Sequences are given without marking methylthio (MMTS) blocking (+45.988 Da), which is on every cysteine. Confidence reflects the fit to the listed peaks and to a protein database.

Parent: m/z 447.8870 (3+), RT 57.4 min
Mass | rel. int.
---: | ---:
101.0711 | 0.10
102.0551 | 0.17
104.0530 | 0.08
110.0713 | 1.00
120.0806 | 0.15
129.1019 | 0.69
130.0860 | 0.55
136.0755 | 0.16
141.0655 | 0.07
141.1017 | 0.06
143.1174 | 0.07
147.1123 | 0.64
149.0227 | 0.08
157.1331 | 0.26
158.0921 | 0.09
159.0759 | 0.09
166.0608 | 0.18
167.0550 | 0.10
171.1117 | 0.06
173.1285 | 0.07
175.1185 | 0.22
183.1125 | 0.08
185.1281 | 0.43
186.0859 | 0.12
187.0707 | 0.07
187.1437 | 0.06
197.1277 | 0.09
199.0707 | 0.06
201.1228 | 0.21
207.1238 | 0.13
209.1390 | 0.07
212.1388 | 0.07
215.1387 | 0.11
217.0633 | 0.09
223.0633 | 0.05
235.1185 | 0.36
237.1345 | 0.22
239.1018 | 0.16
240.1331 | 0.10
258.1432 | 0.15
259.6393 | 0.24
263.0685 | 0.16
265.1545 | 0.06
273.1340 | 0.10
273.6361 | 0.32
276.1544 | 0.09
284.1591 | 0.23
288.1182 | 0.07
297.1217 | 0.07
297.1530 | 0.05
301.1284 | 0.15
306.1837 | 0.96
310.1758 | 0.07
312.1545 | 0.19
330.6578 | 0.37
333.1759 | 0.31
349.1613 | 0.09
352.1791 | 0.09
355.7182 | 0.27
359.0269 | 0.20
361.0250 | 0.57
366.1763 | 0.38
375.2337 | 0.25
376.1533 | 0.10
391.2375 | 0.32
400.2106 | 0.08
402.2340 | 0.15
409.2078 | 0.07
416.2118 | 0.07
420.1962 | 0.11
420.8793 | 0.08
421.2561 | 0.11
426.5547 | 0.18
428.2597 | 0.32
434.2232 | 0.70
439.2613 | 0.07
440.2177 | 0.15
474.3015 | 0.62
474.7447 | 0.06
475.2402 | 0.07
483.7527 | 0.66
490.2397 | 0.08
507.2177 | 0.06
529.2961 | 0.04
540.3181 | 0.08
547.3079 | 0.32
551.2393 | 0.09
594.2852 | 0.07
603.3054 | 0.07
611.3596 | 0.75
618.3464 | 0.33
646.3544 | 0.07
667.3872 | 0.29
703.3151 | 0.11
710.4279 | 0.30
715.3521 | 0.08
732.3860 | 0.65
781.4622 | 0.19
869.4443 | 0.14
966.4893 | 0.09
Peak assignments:
- y1, 147.1123
- y2, 276.1544
- y3, 333.1759
- y4, 434.2232
- y5, 547.3079
- y6, 618.3464
- y7, 732.3860
- y8, 869.4443
- y9, 966.4893
- y9 2+, 483.7527
- b2, 263.0685
- b3, 376.1533
- y1-H2O, 129.1019
- y1-NH3, 130.0860
- y2-H2O, 258.1432
- y4-H2O, 416.2118
- y5-H2O, 529.2961
- y5-H2O 2+, 265.1545
- y9-H2O 2+, 474.7447
- y9-NH3 2+, 475.2402
- b2-CH4SO, 199.0707
- b3-CH4SO, 312.1545
- b4-CH4SO, 409.2078
- prec-CH4SO 3+, 426.5547
- TGE internal, 288.1182
- PHN internal, 349.1613
- PHNA internal, 420.1962
- immonium E, 102.0551
- immonium M, 104.0530
- immonium H, 110.0713
Candidate: M[Oxidation]DLPHNALTGEK
Match confidence: high
Modified residues: oxidation on M1
Formula: C56H92N16O20S
Monoisotopic mass: 1340.6395 Da
Matched intensity: 38%
Bonds covered: 10 of 11
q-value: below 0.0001

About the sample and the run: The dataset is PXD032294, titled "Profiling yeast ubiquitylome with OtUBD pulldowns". Organism of origin: Saccharomyces cerevisiae. Conditions of this sample: material: whole cell lysate, affinity pulldown eluate; medium: YPD; time: mid-exponential phase. Proteolysis: trypsin. Acquisition was done on Q Exactive.